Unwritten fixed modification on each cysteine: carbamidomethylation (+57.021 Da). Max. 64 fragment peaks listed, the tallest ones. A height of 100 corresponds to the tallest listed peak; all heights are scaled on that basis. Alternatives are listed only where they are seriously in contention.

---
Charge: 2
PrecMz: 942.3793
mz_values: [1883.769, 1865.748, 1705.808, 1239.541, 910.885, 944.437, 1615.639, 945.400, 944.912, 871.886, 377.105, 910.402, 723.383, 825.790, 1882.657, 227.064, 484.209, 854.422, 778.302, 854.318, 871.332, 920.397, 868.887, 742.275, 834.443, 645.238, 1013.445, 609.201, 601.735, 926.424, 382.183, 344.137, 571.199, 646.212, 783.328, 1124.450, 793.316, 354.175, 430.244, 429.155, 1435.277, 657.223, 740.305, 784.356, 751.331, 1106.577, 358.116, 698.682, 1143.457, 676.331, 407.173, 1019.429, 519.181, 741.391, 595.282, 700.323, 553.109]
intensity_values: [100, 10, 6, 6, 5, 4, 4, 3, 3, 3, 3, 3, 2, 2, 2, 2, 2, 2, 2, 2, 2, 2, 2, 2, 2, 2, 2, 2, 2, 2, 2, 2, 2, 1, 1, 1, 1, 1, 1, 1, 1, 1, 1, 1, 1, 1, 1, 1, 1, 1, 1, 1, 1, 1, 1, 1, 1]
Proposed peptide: GPNCSEPECPGNCHLR (highly likely, 90%)
Modified residues: only the fixed ones
Precursor mass error: -3.6 ppm
Matched intensity: 55%
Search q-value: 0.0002
Protein match: Tenascin (TNC, P24821)
Protein positions: 182-197
Taxon: Homo sapiens
Precursor neutral mass: 1882.744 Da
What each peak is: 429.155 [b4], 645.238 [b6], 742.275 [b7], 871.332 [b8], 1013.445 [y8], 1124.450 [y9-H2O], 1239.541 [y10], 1615.639 [y13], 1883.769 [parent]

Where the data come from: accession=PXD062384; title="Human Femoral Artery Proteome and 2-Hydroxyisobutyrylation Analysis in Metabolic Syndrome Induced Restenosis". organism=Homo sapiens. Protease used: trypsin. Instrument for these spectra: timsTOF Pro. The peak lists were processed by MaxQuant, which moves fragments of known charge to their 1+ m/z.